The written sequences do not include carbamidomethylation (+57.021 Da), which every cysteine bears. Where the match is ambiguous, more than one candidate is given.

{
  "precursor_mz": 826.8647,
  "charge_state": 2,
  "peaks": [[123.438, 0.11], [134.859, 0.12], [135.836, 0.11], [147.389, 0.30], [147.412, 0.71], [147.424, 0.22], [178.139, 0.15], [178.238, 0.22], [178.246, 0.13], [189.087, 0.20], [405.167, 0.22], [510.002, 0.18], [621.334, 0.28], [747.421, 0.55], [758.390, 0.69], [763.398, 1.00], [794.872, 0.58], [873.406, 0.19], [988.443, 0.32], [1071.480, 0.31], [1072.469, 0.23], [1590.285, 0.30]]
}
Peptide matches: {"STDTLM[Oxidation]DDHSPVYR": "very likely"}
PTMs: oxidation on M6 | Precursor mass error: +0.0 ppm | Bond coverage: 6 of 13 | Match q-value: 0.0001 | Source protein: dynamin GTPase (LOC113508433, A0A7E5X4C8) | Position in protein: 514-527 | Species: Trichoplusia ni | Precursor neutral mass: 1651.715 Da | Stretches of unproven order: S1-T2, D3-T4, L5-M6, S10-R14
Labelled peaks:
- y5, 621.334
- y6, 758.390
- y7, 873.406
- y8, 988.443
- b2, 189.087
- b4, 405.167
- y9-64, 1071.480

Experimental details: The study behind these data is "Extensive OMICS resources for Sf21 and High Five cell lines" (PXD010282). The study covers Spodoptera frugiperda and Trichoplusia ni. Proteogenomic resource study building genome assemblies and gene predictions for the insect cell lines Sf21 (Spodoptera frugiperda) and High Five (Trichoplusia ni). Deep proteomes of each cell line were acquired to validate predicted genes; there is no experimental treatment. Conditions of this sample: strain: High Five; material: cells; extract: tryptic peptides, high pH reversed-phase prefractionated; method: MaxQuant Andromeda peak list, HCD FTMS. Digestion enzyme: trypsin. These are deconvoluted peaks, so an ion of higher charge, the precursor included, can appear at its 1+ m/z.